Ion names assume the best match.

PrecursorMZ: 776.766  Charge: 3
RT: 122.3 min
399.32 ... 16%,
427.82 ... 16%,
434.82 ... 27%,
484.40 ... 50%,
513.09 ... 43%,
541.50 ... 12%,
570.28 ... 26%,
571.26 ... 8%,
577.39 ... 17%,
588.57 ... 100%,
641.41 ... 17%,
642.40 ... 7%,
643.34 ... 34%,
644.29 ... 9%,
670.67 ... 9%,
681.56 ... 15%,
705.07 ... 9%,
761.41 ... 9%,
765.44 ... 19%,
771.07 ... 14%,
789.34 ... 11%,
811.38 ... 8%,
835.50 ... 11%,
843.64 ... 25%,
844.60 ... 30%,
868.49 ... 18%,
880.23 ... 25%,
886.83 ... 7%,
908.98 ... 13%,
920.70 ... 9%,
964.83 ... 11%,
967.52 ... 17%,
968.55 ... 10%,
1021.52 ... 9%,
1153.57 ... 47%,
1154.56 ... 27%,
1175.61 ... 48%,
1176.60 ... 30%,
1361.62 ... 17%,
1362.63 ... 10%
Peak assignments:
m/z 588.57: y13++
m/z 484.40: b9++
m/z 1175.61: y13+
m/z 1153.57: b11+
m/z 513.09: y5+
m/z 1176.60: y13+ M+1
m/z 844.60: b17++
m/z 1154.56: b11+ M+1
m/z 434.82: b8++
m/z 570.28: y6+ or b4+
m/z 880.23: b18++ or y20++
m/z 868.49: b8+
m/z 641.41: y7+ or a5+
m/z 1361.62: y15+
m/z 967.52: b9+
m/z 577.39: b11++
m/z 681.56: y15++
m/z 771.07: p-H2O+++
m/z 908.98: y21++ or b19++
m/z 964.83: y22++
m/z 835.50: b17-H2O++
m/z 1362.63: y15+ M+1
m/z 968.55: b9+ M+1
m/z 1021.52: y11+
m/z 811.38: y9+
Top candidate: (tmt)-GLP(ox)GVAGAVGEPGPLGIAGPP(ox)GAR
Match confidence: 0.35
Competing matches: nothing close
Observed mass: 2327.276 Da

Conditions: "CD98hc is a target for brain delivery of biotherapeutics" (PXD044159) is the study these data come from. The sample was sourced from Homo sapiens. Digested with trypsin. For these measurements the instrument was Orbitrap Fusion and fragmentation was done by CID. MS2 resolution: low (0.5 m/z tolerance).